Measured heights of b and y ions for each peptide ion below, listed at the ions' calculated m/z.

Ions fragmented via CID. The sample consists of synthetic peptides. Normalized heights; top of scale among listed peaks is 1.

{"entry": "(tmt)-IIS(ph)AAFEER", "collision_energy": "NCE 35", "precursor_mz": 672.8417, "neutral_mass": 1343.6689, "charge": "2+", "msms": [[651.310, 1.00, "y5"], [722.347, 0.82, "y6"], [304.162, 0.74, "y2"], [580.273, 0.52, "y4"], [1041.522, 0.42, "b7"], [343.254, 0.34, "b1"], [765.411, 0.27, "b5"], [456.338, 0.25, "b2"], [433.204, 0.21, "y3"], [912.479, 0.20, "b6"], [1170.565, 0.18, "b8"], [1002.429, 0.16, "y8"], [889.345, 0.12, "y7"], [501.718, 0.06, "y8^2"], [445.176, 0.05, "y7^2"], [694.374, 0.05, "b4"], [361.677, 0.02, "y6^2"], [290.640, 0.01, "y4^2"], [326.158, 0.01, "y5^2"]]}

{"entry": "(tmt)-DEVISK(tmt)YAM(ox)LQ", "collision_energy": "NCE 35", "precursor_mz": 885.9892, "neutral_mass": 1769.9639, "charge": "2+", "msms": [[812.955, 1.00, "b10^2"], [682.895, 0.94, "b8^2"], [756.413, 0.81, "b9^2"], [647.376, 0.42, "b7^2"], [573.308, 0.28, "b3"], [686.392, 0.26, "b4"], [474.240, 0.23, "b2"], [565.845, 0.21, "b6^2"], [1085.586, 0.19, "y7"], [345.197, 0.18, "b1"], [1130.682, 0.12, "b6"], [1198.670, 0.11, "y8"], [773.424, 0.09, "b5"], [1297.739, 0.08, "y9"], [1364.783, 0.08, "b8"], [1426.781, 0.07, "y10"], [998.554, 0.06, "y6"], [1293.745, 0.06, "b7"]]}

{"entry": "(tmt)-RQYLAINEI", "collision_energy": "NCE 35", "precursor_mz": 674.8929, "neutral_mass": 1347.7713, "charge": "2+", "msms": [[609.346, 1.00, "b8^2"], [544.824, 0.24, "b7^2"], [974.598, 0.13, "b6"], [431.261, 0.11, "b5^2"], [861.514, 0.11, "b5"], [487.803, 0.08, "b6^2"], [790.477, 0.07, "b4"], [1088.641, 0.04, "b7"], [386.271, 0.03, "b1"], [395.742, 0.03, "b4^2"], [488.271, 0.03, "y4"], [375.187, 0.02, "y3"], [514.330, 0.02, "b2"]]}

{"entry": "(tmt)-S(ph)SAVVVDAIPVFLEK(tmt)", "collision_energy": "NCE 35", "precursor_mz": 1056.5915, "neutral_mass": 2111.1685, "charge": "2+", "msms": [[961.592, 1.00, "y6"], [555.238, 0.44, "b3"], [1145.713, 0.41, "y8"], [967.470, 0.30, "b7"], [1038.507, 0.29, "b8"], [1151.591, 0.28, "b9"], [753.375, 0.25, "b5"], [1359.808, 0.22, "y10"], [1260.740, 0.21, "y9"], [654.306, 0.19, "b4"], [376.276, 0.18, "y1"], [852.443, 0.17, "b6"], [1458.877, 0.16, "y11"], [765.471, 0.14, "y4"], [1074.676, 0.10, "y7"], [618.402, 0.09, "y3"], [505.318, 0.07, "y2"], [864.539, 0.04, "y5"], [1557.945, 0.04, "y12"], [397.169, 0.03, "b1"], [814.995, 0.03, "y13^2"], [858.511, 0.03, "y14^2"], [484.201, 0.02, "b2"], [537.842, 0.02, "y7^2"], [573.360, 0.02, "y8^2"], [630.874, 0.02, "y9^2"], [729.942, 0.02, "y11^2"], [1347.712, 0.02, "b11"], [1628.982, 0.02, "y13"], [1716.015, 0.02, "y14"], [1736.907, 0.02, "b14"], [779.476, 0.01, "y12^2"], [1494.781, 0.01, "b12"], [1607.865, 0.01, "b13"]]}

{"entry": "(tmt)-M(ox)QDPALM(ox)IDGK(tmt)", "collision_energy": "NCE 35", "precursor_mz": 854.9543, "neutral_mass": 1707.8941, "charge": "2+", "msms": [[1089.618, 1.00, "y8"], [620.291, 0.70, "b3"], [433.297, 0.64, "y2"], [1276.611, 0.44, "b9"], [548.324, 0.05, "y3"], [788.381, 0.05, "b5"], [808.444, 0.05, "y5"], [661.408, 0.04, "y4"], [901.465, 0.04, "b6"], [376.276, 0.03, "y1"], [377.206, 0.03, "b1"], [505.264, 0.03, "b2"], [921.528, 0.03, "y6"], [1048.500, 0.03, "b7"], [1204.645, 0.03, "y9"], [1332.703, 0.03, "y10"], [1161.585, 0.02, "b8"], [602.826, 0.01, "y9^2"], [1333.633, 0.01, "b10"]]}

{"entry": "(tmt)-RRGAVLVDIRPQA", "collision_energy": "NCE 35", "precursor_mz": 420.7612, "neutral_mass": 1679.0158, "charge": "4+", "msms": [[366.231, 1.00, "b8^3"], [530.997, 0.80, "b12^3"], [327.889, 0.71, "b7^3"], [441.795, 0.43, "b6^2"], [456.269, 0.43, "y8^2"], [548.843, 0.40, "b8^2"], [491.330, 0.23, "b7^2"], [294.866, 0.15, "b6^3"], [699.378, 0.14, "y6"], [471.267, 0.10, "y4"], [584.352, 0.10, "y5"], [315.166, 0.07, "y3"], [403.926, 0.07, "b9^3"], [683.436, 0.06, "b10^2"], [385.253, 0.05, "b5^2"], [350.193, 0.04, "y6^2"], [386.271, 0.04, "b1"], [399.727, 0.04, "y7^2"], [292.679, 0.03, "y5^2"], [488.310, 0.03, "b11^3"], [257.171, 0.02, "b5^3"], [605.385, 0.01, "b9^2"]]}

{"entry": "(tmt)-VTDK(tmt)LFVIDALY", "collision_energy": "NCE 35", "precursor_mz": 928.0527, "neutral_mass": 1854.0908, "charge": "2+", "msms": [[780.974, 1.00, "b10^2"], [837.516, 0.92, "b11^2"], [745.455, 0.69, "b9^2"], [631.400, 0.22, "b7^2"], [687.942, 0.20, "b8^2"], [581.865, 0.14, "b6^2"], [545.313, 0.11, "b3"], [1310.792, 0.08, "y9"], [763.937, 0.04, "y11^2"], [1162.724, 0.03, "b6"], [1261.792, 0.03, "b7"], [902.571, 0.02, "b4"], [1015.655, 0.02, "b5"], [1374.876, 0.02, "b8"], [329.239, 0.01, "b1"], [594.313, 0.01, "y5"], [1526.867, 0.01, "y11"]]}

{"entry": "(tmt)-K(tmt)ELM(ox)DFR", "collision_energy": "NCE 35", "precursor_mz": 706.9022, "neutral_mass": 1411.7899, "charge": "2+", "msms": [[322.187, 1.00, "y2"], [1091.617, 1.00, "b5"], [697.334, 0.18, "y5"], [716.471, 0.06, "b2"]]}

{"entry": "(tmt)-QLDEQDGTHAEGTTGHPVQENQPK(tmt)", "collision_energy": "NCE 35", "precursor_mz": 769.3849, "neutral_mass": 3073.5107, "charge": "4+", "msms": [[868.070, 1.00, "b22^3"], [473.328, 0.89, "y2"], [953.940, 0.60, "b16^2"], [706.357, 0.55, "y18^3"], [627.302, 0.35, "b9^2"], [701.670, 0.34, "b18^3"], [584.830, 0.32, "y8^2"], [958.468, 0.30, "b6"], [825.384, 0.27, "b21^3"], [875.950, 0.26, "y14^2"], [744.356, 0.24, "b19^3"], [727.341, 0.23, "b11^2"], [911.468, 0.23, "y15^2"], [972.531, 0.23, "y6"], [787.386, 0.20, "y20^3"], [653.668, 0.19, "y16^3"], [715.430, 0.19, "y4"], [586.340, 0.17, "b3"], [636.296, 0.17, "b16^3"], [744.700, 0.13, "y19^3"], [811.428, 0.13, "y13^2"], [844.473, 0.13, "y5"], [885.411, 0.13, "b15^2"], [668.647, 0.12, "b17^3"], [1116.537, 0.12, "b8"], [662.820, 0.10, "b10^2"], [601.387, 0.09, "y3"], [1052.001, 0.09, "b18^2"], [376.276, 0.08, "y1"], [830.400, 0.08, "y21^3"], [755.852, 0.07, "b12^2"], [979.998, 0.07, "y16^2"], [1168.652, 0.06, "y8"], [486.769, 0.04, "y6^2"], [687.350, 0.03, "y17^3"], [732.394, 0.03, "y11^2"], [843.441, 0.03, "b5"], [906.437, 0.03, "y23^3"], [358.229, 0.02, "b1"], [435.909, 0.02, "y9^3"], [454.916, 0.02, "y10^3"], [471.313, 0.02, "b2"], [541.288, 0.02, "y13^3"], [607.981, 0.02, "y15^3"], [653.359, 0.02, "y9^2"], [806.376, 0.02, "b13^2"], [856.900, 0.02, "b14^2"], [900.421, 0.02, "b23^3"], [1002.466, 0.02, "b17^2"], [1015.489, 0.02, "b7"], [1071.600, 0.02, "y7"], [488.598, 0.01, "y11^3"], [522.281, 0.01, "y12^3"], [1059.032, 0.01, "y18^2"], [1237.573, 0.01, "b21^2"], [1301.602, 0.01, "b22^2"]]}

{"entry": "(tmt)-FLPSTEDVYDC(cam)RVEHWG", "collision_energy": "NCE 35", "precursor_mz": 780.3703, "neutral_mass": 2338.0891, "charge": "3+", "msms": [[970.967, 1.00, "b14^2"], [1039.496, 0.95, "b15^2"], [1019.525, 0.29, "b7"], [906.445, 0.19, "b13^2"], [490.323, 0.16, "b2"], [660.793, 0.13, "y10^2"], [472.214, 0.12, "y7^2"], [1396.683, 0.12, "b10"], [856.911, 0.11, "b12^2"], [674.407, 0.08, "b4"], [925.394, 0.07, "y15^2"], [1058.447, 0.07, "y8"], [1118.593, 0.07, "b8"], [377.239, 0.06, "b1"], [399.178, 0.06, "y3"], [529.727, 0.06, "y8^2"], [611.259, 0.06, "y9^2"], [904.498, 0.06, "b6"], [1221.511, 0.06, "y9"], [718.307, 0.05, "y11^2"], [943.420, 0.05, "y7"], [262.119, 0.04, "y2"], [528.220, 0.02, "y4"], [587.375, 0.02, "b3"], [627.289, 0.02, "y5"], [876.868, 0.02, "y14^2"], [981.936, 0.02, "y16^2"], [833.352, 0.01, "y13^2"], [1281.656, 0.01, "b9"], [1435.606, 0.01, "y11"]]}

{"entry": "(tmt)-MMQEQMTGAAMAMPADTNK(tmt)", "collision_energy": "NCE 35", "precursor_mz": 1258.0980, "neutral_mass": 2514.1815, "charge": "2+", "msms": [[874.483, 1.00, "y6"], [591.366, 0.46, "y3"], [1641.713, 0.45, "b13"], [1510.672, 0.42, "b12"], [1005.524, 0.36, "y7"], [1076.561, 0.32, "y8"], [1308.595, 0.32, "b10"], [1237.558, 0.31, "b9"], [877.411, 0.28, "b5"], [1109.499, 0.25, "b7"], [1439.635, 0.25, "b11"], [1008.451, 0.23, "b6"], [1207.601, 0.23, "y9"], [1278.638, 0.20, "y10"], [1406.697, 0.20, "y12"], [749.352, 0.16, "b4"], [1166.521, 0.14, "b8"], [1507.745, 0.13, "y13"], [1924.830, 0.13, "b16"], [706.393, 0.11, "y4"], [1077.996, 0.11, "y18^2"], [1638.785, 0.10, "y14"], [620.310, 0.08, "b3"], [1349.675, 0.08, "y11"], [492.251, 0.07, "b2"], [376.276, 0.05, "y1"], [1766.844, 0.05, "y15"], [490.319, 0.04, "y2"], [777.430, 0.02, "y5"], [1809.803, 0.02, "b15"], [1895.886, 0.02, "y16"], [361.211, 0.01, "b1"]]}

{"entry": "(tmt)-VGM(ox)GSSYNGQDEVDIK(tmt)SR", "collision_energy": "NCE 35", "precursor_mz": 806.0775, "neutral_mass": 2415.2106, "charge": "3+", "msms": [[366.750, 1.00, "y4^2"], [538.319, 0.60, "y7^2"], [1098.509, 0.60, "b9"], [473.798, 0.20, "y6^2"], [942.468, 0.20, "y15^2"], [1044.497, 0.20, "y17^2"]]}

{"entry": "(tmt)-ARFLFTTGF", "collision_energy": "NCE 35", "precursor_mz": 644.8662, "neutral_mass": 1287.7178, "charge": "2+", "msms": [[562.327, 1.00, "b8^2"], [533.816, 0.44, "b7^2"], [572.271, 0.37, "y5"], [483.292, 0.21, "b6^2"], [864.529, 0.18, "b5"], [965.577, 0.16, "b6"], [432.768, 0.12, "b5^2"], [717.461, 0.10, "b4"], [604.377, 0.09, "b3"], [1123.646, 0.08, "b8"], [223.108, 0.07, "y2"], [324.155, 0.07, "y3"], [359.234, 0.07, "b4^2"], [457.308, 0.07, "b2"], [1066.625, 0.07, "b7"], [301.207, 0.04, "b1"], [988.525, 0.04, "y8"], [425.203, 0.03, "y4"], [494.766, 0.03, "y8^2"]]}

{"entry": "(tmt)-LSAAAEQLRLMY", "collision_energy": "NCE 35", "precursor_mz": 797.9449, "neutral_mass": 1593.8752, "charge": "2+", "msms": [[707.408, 1.00, "b11^2"], [1252.635, 0.78, "y11"], [585.346, 0.72, "b9^2"], [772.440, 0.46, "b6"], [643.398, 0.39, "b5"], [900.499, 0.38, "b7"], [572.361, 0.36, "b4"], [823.449, 0.35, "y6"], [1094.566, 0.31, "y9"], [641.888, 0.29, "b10^2"], [1023.529, 0.27, "y8"], [343.254, 0.24, "b1"], [501.323, 0.24, "b3"], [1165.603, 0.23, "y10"], [430.286, 0.19, "b2"], [952.492, 0.15, "y7"], [1013.583, 0.14, "b8"], [582.307, 0.10, "y4"], [695.391, 0.10, "y5"], [412.228, 0.05, "y6^2"], [313.122, 0.02, "y2"], [583.305, 0.02, "y10^2"], [1169.684, 0.02, "b9"], [626.821, 0.01, "y11^2"], [1282.768, 0.01, "b10"]]}